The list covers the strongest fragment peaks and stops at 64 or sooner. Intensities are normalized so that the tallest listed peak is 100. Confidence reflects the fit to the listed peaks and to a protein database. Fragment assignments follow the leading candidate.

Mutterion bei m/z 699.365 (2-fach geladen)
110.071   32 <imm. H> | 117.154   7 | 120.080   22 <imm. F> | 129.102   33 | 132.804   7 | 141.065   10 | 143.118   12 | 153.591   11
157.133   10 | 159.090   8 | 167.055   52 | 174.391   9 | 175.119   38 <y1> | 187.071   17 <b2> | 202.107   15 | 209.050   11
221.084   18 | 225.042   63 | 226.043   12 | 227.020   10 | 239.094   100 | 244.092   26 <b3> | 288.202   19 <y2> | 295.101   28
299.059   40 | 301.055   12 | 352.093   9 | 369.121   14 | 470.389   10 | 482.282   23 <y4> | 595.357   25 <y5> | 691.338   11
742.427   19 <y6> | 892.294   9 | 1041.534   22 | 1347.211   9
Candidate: GEGLGNQFLGHIR (99%)
Mods: none; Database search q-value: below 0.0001; Source protein: Ribosome-binding ATPase YchF (ychF, A0A0K2G823); Residues: 83-95

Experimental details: This one is from Nitrospira moscoviensis. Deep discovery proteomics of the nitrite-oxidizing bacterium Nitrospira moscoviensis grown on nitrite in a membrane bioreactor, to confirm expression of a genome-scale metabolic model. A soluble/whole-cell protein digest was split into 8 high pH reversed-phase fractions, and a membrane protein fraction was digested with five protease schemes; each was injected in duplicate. Experimental condition: run type: fraction series; strain: M-1; genome: NZ_CP011801.1; material: cells; medium: NOB mineral salts medium with nitrite; setting: membrane bioreactor, steady state; extract: soluble protein fraction, high pH reversed-phase fractionated; fraction: high pH fraction 8. Cleavage enzyme: trypsin. Instrument for these spectra: Q Exactive.